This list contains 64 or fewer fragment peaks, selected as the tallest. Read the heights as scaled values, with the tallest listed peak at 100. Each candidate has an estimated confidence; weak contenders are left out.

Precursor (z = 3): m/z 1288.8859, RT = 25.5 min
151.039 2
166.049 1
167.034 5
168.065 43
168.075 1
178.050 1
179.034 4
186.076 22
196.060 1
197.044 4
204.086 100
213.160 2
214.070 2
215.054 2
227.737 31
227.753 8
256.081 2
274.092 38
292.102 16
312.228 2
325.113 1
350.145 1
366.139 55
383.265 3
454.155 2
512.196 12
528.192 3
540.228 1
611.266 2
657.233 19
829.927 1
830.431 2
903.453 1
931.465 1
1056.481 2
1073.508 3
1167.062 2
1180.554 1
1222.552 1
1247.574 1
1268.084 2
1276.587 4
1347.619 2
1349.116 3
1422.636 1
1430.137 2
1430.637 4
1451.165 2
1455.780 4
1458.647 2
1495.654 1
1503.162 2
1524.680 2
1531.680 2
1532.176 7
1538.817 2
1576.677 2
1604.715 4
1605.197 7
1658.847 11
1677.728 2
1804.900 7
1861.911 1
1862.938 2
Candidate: VLVAPPSEEANTTK plus an N-glycan near 2409 Da; its composition is open - 0.90
Peak assignments:
| m/z | ion |
|---|---|
| 168.07 | ox HexNAc-2H2O |
| 186.08 | ox HexNAc-H2O |
| 204.09 | ox HexNAc |
| 213.16 | b2 |
| 274.09 | ox NeuAc-H2O |
| 292.10 | ox NeuAc |
| 312.23 | b3 |
| 366.14 | ox HexHexNAc |
| 383.27 | b4 |
| 512.20 | ox HexHexNAcFuc |
| 528.19 | ox Hex2HexNAc |
| 540.23 | internal PPSEE |
| 611.27 | internal PPSEEA |
| 657.23 | ox HexHexNAcNeuAc |
| 829.93 | Y1++ |
| 830.43 | Y1++ M+1 |
| 931.47 | Y2++ |
| 1056.48 | y10-NH3 |
| 1073.51 | y10 |
| 1455.78 | Y0 |
| 1658.85 | Y1 |
| 1804.90 | Y1+Fuc |
| 1861.91 | Y2 |

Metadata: Digestion enzyme: trypsin. Ion dissociation was performed by HCD.